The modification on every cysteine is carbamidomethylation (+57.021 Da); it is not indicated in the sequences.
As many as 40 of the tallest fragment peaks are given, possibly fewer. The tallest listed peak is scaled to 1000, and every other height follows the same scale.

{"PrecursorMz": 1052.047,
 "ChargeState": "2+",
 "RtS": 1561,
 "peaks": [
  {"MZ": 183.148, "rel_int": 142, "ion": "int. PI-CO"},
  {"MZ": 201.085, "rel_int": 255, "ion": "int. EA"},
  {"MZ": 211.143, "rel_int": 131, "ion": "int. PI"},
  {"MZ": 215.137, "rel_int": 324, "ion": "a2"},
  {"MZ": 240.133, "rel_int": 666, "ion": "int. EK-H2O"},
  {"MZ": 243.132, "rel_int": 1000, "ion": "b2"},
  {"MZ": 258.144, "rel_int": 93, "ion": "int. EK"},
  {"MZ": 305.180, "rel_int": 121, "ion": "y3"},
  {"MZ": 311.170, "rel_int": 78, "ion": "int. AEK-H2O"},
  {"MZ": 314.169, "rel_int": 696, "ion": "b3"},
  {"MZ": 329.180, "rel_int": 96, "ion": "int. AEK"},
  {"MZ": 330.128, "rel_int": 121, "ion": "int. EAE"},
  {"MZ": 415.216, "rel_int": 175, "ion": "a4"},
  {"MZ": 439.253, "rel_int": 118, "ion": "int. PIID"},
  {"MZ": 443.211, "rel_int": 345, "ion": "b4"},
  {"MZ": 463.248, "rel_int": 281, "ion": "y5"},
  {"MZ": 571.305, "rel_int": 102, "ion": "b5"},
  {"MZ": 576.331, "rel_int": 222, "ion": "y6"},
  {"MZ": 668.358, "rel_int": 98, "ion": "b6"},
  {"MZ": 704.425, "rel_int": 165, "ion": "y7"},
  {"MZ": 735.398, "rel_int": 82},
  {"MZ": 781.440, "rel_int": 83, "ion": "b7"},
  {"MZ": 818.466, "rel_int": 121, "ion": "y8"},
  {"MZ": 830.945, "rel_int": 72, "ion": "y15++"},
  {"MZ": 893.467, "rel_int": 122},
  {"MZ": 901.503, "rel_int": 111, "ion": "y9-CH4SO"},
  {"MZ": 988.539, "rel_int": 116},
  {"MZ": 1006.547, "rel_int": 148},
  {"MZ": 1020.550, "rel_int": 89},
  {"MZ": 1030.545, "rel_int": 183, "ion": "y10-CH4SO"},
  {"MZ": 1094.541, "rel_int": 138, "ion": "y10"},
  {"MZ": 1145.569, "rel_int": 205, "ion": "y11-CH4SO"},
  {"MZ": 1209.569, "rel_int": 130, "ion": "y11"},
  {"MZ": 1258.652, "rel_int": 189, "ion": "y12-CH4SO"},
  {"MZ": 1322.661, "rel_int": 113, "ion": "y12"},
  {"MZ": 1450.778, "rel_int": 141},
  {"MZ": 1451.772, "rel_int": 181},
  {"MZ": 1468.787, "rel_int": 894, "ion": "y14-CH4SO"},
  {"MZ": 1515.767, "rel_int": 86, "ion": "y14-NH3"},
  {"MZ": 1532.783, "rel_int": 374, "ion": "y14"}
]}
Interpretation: LEAEKPIIDEM(ox)NKLGTSAK
Chance of being right: 99%
Close rivals: none found
Mods: oxidation on M11; Calculated monoisotopic mass: 2102.0929 Da; Bonds covered: 13 of 18; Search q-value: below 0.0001; Order not fixed by the main ion series: L1-E2, E10-M11, G15-T16, S17-K19

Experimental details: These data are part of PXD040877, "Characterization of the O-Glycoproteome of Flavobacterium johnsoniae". The sample originates from Flavobacterium johnsoniae UW101. The proteins were cleaved with trypsin. Instrument for these spectra: Orbitrap Fusion Lumos.